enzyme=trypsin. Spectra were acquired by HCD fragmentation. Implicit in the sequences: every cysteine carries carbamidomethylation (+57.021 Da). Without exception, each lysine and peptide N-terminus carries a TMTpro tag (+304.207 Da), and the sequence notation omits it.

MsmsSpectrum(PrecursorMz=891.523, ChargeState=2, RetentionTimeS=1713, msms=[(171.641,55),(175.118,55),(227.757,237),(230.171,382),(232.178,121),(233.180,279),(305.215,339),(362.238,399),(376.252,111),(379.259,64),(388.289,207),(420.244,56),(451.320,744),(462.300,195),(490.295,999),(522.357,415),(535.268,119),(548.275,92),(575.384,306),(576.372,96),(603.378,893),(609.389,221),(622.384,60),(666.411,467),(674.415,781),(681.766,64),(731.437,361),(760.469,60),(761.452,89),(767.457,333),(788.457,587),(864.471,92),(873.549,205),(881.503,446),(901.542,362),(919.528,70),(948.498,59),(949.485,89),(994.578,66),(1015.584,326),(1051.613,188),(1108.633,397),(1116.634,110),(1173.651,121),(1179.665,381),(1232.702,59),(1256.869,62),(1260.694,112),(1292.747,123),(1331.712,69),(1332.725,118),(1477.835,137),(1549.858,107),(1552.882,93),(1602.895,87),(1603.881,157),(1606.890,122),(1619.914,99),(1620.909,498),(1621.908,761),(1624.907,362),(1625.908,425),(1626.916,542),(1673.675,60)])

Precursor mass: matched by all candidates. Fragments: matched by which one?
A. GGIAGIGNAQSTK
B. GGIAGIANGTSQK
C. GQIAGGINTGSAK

C
The number of matched b and y ions is 7 for A, 9 for B and 23 for C.

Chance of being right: 0.99
Peak annotations: 305.215 -> intact tag, 362.238 -> b1, 451.320 -> y1, 462.300 -> a2, 490.295 -> b2, 522.357 -> y2, 575.384 -> a3, 603.378 -> b3, 609.389 -> y3, 666.411 -> y4, 674.415 -> b4, 731.437 -> b5, 760.469 -> a6, 767.457 -> y5, 788.457 -> b6, 864.471 -> y6-NH3, 873.549 -> a7, 881.503 -> y6, 901.542 -> b7, 994.578 -> y7, 1015.584 -> b8, 1051.613 -> y8, 1108.633 -> y9, 1116.634 -> b9, 1173.651 -> b10, 1179.665 -> y10, 1260.694 -> b11, 1292.747 -> y11, 1331.712 -> b12